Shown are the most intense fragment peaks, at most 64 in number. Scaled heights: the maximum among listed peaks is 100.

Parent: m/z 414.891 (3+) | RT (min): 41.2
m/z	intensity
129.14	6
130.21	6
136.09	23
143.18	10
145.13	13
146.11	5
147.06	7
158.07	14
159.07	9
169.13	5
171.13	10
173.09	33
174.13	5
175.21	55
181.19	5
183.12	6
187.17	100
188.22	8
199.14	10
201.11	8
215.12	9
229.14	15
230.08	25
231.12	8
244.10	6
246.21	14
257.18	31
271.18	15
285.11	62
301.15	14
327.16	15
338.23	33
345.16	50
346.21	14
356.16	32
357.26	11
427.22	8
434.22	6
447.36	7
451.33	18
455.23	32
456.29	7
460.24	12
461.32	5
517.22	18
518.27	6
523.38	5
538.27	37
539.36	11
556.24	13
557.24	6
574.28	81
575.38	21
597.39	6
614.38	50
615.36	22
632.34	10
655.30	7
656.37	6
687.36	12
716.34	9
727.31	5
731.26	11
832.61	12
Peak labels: 175.21 -> y1 +R, 246.21 -> y2 +A, 345.16 -> y3 +V, 173.09 -> y3²⁺, 460.24 -> y4 +D, 517.22 -> y5 +G, 574.28 -> y6 +G, 687.36 -> y7 +L, 285.11 -> b2 +HF, 143.18 -> b2²⁺, 356.16 -> b3 +A, 455.23 -> b4 +V, 556.24 -> b5 +T, 158.07 -> y1-NH3, 229.14 -> y2-NH3, 327.16 -> y3-H2O, 538.27 -> b5-H2O, 257.18 -> a2, 427.22 -> a4, 357.26 -> b3 iso1, 456.29 -> b4 iso1, 518.27 -> y5 iso1, 539.36 -> b5-H2O iso1, 575.38 -> y6 iso1
Match: HFAVTLGGDVAR
Confidence: high, 99%
PTMs: none
Elemental formula: C55H87N17O16
Theoretical neutral mass: 1241.6517 Da
Intensity explained: 53%
Bonds covered: 10 of 11
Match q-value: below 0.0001
Protein match: FeS assembly protein SufD (MSMEI_3044, I7FLB0)
Measured neutral mass: 1241.651 Da

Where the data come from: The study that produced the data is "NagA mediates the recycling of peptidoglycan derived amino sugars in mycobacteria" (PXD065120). This one is from Mycolicibacterium smegmatis. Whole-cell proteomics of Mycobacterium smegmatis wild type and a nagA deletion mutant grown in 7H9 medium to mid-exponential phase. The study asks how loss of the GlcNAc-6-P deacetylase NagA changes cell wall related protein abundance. Digestion was done with trypsin. Spectra from Orbitrap Fusion. Fragments were measured at unit resolution, so match them within 0.5 m/z.